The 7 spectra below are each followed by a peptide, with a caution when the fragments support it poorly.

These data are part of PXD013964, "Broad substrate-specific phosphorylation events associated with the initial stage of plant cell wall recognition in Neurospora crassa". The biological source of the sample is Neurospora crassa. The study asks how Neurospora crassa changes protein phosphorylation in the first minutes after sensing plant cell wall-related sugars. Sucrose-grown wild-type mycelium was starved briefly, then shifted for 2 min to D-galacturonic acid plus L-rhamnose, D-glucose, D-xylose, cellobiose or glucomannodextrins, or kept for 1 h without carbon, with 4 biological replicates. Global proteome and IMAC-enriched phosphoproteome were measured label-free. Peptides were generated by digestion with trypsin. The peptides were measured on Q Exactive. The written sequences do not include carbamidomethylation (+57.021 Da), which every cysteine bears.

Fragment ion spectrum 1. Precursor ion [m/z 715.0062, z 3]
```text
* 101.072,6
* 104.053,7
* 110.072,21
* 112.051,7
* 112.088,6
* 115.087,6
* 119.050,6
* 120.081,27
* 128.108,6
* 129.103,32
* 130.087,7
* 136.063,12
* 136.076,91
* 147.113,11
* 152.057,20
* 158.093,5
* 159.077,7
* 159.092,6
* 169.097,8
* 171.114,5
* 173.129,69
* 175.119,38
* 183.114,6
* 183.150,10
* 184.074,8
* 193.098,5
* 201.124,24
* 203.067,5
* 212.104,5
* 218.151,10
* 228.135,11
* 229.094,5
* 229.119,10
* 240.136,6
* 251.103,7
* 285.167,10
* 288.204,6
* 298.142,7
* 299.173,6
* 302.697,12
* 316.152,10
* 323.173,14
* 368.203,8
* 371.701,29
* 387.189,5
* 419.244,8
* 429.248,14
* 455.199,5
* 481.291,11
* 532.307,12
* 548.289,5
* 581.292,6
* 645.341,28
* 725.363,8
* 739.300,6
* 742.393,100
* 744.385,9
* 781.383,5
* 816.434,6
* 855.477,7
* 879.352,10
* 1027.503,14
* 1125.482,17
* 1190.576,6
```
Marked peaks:
y6: 742.393
immonium Y: 136.076
y1: 175.119
y6++: 371.701
y5: 645.341
internal LD-CO: 201.124
b9: 1125.482
b9-H3PO4: 1027.503
y5++: 323.173
b4-H3PO4: 481.291
b7-H2O: 879.352
b2: 285.167
internal LD: 229.119
b3-H3PO4: 368.203
y3: 419.244
y6-NH3: 725.363
y7: 855.477
immonium M: 104.053
internal GT: 159.077
immonium R-NH3: 112.088
immonium Q: 101.072
b5: 739.300
b10-H3PO4: 1190.576
y2: 288.204
internal GTLD: 387.189
internal PPEM: 455.199
y1-NH3: 158.093
y4: 548.289
Hits: {"RQT(+79.97)LCGTLDYLPPEMIR": "firm, 98%"}
Order taken from the database: R1-Q2, T3-C5, G6-D9

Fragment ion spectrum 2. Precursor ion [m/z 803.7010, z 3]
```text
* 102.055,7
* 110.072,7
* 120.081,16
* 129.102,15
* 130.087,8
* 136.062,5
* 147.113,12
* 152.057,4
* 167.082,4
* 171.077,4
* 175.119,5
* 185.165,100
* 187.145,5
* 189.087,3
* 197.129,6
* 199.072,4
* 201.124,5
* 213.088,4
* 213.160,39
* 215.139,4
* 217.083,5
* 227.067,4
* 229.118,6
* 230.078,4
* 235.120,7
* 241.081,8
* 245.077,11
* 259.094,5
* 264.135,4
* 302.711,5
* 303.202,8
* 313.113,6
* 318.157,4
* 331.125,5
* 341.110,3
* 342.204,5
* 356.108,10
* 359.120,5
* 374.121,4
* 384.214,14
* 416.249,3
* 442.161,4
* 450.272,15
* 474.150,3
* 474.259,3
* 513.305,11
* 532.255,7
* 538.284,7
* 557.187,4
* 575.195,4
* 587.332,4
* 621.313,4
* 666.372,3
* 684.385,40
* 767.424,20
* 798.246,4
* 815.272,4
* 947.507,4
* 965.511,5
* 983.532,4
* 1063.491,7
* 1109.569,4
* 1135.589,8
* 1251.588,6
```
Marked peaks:
a2: 185.165
y6: 684.385
b2: 213.160
y7-H3PO4: 767.424
immonium F: 120.081
y4: 450.272
y1-H2O: 129.102
y7-H3PO4++: 384.214
y1: 147.113
internal ED: 245.077
internal EED-H2O: 356.108
internal EE-H2O: 241.081
y1-NH3: 130.087
y3: 303.202
immonium E: 102.055
y9++: 532.255
internal PH: 235.120
y9: 1063.491
immonium H: 110.072
internal NDT-H2O: 313.113
internal VE: 229.118
internal TI-H2O: 197.129
y11: 1251.588
internal NDT: 331.125
internal EE: 259.094
internal DEN: 359.120
internal TI-CO: 187.145
internal VE-CO: 201.124
y9-H3PO4: 965.511
internal DT: 217.083
b3: 342.204
internal ND: 230.078
y5: 587.332
internal TS-H2O: 171.077
internal ED-H2O: 227.067
internal DT-H2O: 199.072
internal TI: 215.139
internal EED: 374.121
internal DEND: 474.150
internal TS: 189.087
internal DEN-H2O: 341.110
Hits: {"LVEEDENDTITSPTT(+79.97)PHFGVK": "good, 95%"}
Order taken from the database: L1-V2, E4-I10, T11-S12, P13-T15, G19-V20

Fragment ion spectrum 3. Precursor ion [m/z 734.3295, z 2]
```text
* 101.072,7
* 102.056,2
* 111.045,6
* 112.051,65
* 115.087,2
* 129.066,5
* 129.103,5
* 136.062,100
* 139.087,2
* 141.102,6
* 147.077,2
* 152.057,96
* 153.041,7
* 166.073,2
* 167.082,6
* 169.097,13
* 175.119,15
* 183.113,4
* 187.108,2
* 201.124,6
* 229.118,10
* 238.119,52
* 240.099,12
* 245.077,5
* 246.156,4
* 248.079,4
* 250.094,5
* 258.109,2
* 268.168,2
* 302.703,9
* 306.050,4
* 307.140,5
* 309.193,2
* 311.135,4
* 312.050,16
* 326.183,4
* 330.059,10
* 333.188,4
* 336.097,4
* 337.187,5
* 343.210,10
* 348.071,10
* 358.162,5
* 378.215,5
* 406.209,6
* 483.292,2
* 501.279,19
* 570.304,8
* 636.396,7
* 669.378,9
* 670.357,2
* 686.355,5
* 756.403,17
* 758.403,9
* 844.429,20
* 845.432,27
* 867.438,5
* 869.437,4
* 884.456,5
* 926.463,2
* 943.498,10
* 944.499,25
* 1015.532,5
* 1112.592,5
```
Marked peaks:
y5: 501.279
y8-H3PO4: 756.403
y1: 175.119
b2: 229.118
y6-H3PO4: 570.304
immonium Q: 101.072
a2: 201.124
y9-H3PO4: 884.456
b3: 358.162
y3: 333.188
y2: 246.156
immonium E: 102.056
Hits: {"LDEQQSVS(+79.97)PASAR": "good, 85%", "something unlisted": "speculative, 15%"}
Order taken from the database: L1-D2, Q4-S8, P9-A10

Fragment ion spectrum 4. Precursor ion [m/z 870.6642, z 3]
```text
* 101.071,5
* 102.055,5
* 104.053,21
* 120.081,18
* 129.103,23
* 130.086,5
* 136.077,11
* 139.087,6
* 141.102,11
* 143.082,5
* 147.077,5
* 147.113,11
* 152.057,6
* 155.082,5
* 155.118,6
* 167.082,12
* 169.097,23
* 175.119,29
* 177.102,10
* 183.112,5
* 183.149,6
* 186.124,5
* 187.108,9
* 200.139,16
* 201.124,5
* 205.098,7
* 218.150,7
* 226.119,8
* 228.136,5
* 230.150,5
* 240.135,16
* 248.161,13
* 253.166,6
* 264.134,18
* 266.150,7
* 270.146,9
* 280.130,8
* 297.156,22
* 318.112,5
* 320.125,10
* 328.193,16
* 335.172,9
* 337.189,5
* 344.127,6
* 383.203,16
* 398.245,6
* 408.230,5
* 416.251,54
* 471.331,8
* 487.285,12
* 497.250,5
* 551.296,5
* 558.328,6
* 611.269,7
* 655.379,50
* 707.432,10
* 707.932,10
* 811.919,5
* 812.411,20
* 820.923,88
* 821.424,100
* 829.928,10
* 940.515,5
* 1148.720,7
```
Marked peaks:
y4: 416.251
y7: 655.379
y1-H2O: 129.103
immonium M: 104.053
immonium F: 120.081
internal PAA: 240.135
y7++: 328.193
y2: 248.161
y5: 487.285
y1: 147.113
b3: 320.125
a2: 177.102
internal PAT: 270.146
b2: 205.098
y12-NH3++: 611.269
y4-H2O: 398.245
y6: 558.328
y1-NH3: 130.086
internal PAAP: 337.189
immonium E: 102.055
internal MAD: 318.112
y10: 940.515
y2-H2O: 230.150
Hits: {"GFDFDSDNDEDDS(+79.97)MADVPAAPATK": "tentative, 60%", "GFDFDS(+79.97)DNDEDDSMADVPAAPATK": "speculative, 30%"}

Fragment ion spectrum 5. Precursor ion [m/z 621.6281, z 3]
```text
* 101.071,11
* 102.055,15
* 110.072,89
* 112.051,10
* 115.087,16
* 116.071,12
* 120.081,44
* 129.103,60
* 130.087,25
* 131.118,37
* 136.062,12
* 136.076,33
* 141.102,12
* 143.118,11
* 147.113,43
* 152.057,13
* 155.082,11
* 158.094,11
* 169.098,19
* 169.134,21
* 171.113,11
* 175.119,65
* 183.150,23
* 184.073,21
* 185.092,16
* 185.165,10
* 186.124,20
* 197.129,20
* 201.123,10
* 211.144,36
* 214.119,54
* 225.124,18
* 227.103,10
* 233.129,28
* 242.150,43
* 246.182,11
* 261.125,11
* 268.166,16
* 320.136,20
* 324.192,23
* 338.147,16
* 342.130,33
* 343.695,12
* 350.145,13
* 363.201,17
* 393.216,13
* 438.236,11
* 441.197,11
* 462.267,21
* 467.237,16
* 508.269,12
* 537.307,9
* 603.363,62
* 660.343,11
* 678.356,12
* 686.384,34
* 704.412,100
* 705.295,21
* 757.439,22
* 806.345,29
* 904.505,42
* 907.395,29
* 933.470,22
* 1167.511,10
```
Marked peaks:
immonium H: 110.072
y1: 175.119
immonium Y: 136.076
y6: 806.345
y7: 907.395
y4: 462.267
y5: 705.295
y3: 363.201
a1: 102.055
b3-H2O: 350.145
b6-H2O: 678.356
y1-NH3: 158.094
y9: 1167.511
Hits: {"ETHSKLPYTTY(+79.97)VSTR": "firm, 99%"}
Order taken from the database: E1-L6, P7-Y8, S13-T14

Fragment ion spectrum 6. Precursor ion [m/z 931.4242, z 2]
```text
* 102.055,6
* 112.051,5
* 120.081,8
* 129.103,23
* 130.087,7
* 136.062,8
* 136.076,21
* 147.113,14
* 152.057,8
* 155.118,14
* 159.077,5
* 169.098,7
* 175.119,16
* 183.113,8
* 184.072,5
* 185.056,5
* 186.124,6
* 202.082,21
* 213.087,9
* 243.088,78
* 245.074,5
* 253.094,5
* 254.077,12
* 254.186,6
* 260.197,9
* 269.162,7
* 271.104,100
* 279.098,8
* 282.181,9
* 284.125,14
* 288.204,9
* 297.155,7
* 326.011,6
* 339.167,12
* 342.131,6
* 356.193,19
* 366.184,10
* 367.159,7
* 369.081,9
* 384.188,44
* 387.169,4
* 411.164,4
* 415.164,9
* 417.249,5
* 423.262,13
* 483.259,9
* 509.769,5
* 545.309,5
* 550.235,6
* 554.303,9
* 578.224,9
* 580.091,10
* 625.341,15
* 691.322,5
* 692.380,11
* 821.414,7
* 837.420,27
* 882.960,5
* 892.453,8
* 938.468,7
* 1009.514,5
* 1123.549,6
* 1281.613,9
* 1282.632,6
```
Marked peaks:
b3-H3PO4: 271.104
b4-H3PO4: 384.188
y7: 837.420
y1-H2O: 129.103
b2: 202.082
immonium Y: 136.076
y5: 625.341
y1: 147.113
internal PDA: 284.125
y3: 423.262
internal PD: 213.087
y2: 260.197
internal PDAM: 415.164
y12: 1281.613
b3: 369.081
b5-H3PO4: 483.259
y4: 554.303
y1-NH3: 130.087
y8: 938.468
y10: 1123.549
b2-NH3: 185.056
y9: 1009.514
internal SA: 159.077
b2-H2O: 184.072
Hits: {"SNS(+79.97)IVSANATPDAMYLK": "good, 95%"}
Order taken from the database: S1-N2, I4-V5, S6-A7, P11-D12

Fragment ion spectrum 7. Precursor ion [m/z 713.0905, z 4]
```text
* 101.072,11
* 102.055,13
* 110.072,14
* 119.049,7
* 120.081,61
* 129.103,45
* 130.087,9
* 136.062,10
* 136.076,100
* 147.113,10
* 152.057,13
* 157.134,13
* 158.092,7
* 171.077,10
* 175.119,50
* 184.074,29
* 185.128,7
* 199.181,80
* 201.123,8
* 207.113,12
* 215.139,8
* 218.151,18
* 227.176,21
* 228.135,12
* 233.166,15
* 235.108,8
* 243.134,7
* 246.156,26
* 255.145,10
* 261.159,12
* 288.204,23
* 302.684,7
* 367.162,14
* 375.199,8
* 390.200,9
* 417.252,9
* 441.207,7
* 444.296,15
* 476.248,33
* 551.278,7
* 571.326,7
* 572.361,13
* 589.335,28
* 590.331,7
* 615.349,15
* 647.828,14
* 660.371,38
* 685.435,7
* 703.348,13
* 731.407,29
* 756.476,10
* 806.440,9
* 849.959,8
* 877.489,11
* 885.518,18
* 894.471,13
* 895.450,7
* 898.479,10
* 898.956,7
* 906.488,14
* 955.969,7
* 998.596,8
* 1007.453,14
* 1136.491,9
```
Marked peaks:
immonium Y: 136.076
immonium F: 120.081
y1: 175.119
y6: 660.371
y4: 476.248
y7: 731.407
y5: 589.335
y2: 246.156
internal PGPD: 367.162
y8: 894.471
immonium E: 102.055
y3: 375.199
y1-NH3: 158.092
b5-H3PO4: 441.207
y5-H2O: 571.326
Hits: {"ADS(+79.97)GKYFTEPTKPGPDLAYAAITEAR": "tentative, 40%", "ADSGKYFT(+79.97)EPTKPGPDLAYAAITEAR": "speculative, 25%", "ADSGKYFTEPT(+79.97)KPGPDLAYAAITEAR": "speculative, 15%", "ADSGKY(+79.97)FTEPTKPGPDLAYAAITEAR": "speculative, 5%"}